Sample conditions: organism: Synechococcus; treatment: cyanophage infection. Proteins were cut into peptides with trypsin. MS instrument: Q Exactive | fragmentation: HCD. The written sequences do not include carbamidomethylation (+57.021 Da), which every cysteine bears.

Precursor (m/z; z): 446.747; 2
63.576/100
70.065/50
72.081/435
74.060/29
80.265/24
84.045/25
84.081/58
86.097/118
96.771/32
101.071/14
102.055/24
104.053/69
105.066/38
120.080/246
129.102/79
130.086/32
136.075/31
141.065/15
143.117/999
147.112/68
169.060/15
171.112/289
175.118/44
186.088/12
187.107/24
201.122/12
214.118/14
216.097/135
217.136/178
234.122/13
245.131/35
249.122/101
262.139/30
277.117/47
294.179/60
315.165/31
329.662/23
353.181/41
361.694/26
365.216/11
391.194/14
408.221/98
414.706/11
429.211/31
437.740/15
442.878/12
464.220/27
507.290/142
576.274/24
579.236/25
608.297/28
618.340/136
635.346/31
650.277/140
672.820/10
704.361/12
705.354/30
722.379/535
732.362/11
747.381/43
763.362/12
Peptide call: AVSQVNFK (very strong)
Calculated mass: 891.4814 Da; Bond coverage: 6 of 7; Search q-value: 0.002
Assigned peaks: imm. V 72.081 | imm. Q-NH3 84.045 | imm. K-NH3 84.081 | imm. Q 101.071 | imm. F 120.080 | y1-H2O 129.102 | y1-NH3 130.086 | a2 143.117 | y1 147.112 | b2 171.112 | internal VS 187.107 | internal VN 214.118 | internal SQ 216.097 | y2 294.179 | internal VSQ 315.165 | y6-NH3^2 353.181 | y6^2 361.694 | y3-NH3 391.194 | y3 408.221 | prec-H2O^2 437.740 | y4 507.290 | y5 635.346 | y6-NH3 705.354 | y6 722.379